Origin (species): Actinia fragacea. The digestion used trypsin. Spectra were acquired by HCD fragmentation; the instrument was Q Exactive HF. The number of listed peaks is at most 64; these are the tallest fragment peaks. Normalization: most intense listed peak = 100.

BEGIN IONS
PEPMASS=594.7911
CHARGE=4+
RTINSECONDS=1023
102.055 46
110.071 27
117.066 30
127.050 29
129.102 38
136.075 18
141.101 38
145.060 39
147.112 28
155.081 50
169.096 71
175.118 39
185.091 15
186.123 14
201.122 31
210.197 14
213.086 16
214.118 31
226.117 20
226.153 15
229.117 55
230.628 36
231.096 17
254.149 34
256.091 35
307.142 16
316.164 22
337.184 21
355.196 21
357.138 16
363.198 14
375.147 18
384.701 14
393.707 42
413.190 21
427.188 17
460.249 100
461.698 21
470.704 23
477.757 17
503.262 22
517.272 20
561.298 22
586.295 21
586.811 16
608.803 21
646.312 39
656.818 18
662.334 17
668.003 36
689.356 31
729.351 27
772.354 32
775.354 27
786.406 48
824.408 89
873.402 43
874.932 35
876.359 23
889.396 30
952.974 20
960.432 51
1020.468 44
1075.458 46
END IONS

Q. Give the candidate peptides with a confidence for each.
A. GSETPGVTPHRPGSETPGATPSTR [99%]

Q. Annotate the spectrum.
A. y1 at 175.118, y3 at 363.198, y4 at 460.249, y4(2+) at 230.628, y5 at 561.298, y7 at 689.356, y8 at 786.406, y8(2+) at 393.707, y16(2+) at 824.408, y17(2+) at 874.932, y19(2+) at 952.974, y20(3+) at 668.003, b2 at 145.060, b4 at 375.147, b12(2+) at 608.803, y8-18(2+) at 384.701, b2-18 at 127.050, b3-18 at 256.091, b4-18 at 357.138, a2 at 117.066, internal PGA at 226.117, internal PGV at 254.149, internal TPGV at 355.196, immonium E at 102.055, immonium H at 110.071

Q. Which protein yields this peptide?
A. Splicing factor 3B subunit 1 (LOC116293217, A0A6P8HJB8, Actinia tenebrosa), residues 245 to 268.

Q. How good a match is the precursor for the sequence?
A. Taking 594.7939 as the calculated m/z, the error equals -4.7 ppm.

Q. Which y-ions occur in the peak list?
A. y1, y3, y4, y5, y7, y8, y16, y17, y19 and y20.

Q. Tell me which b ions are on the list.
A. b2, b4 and b12.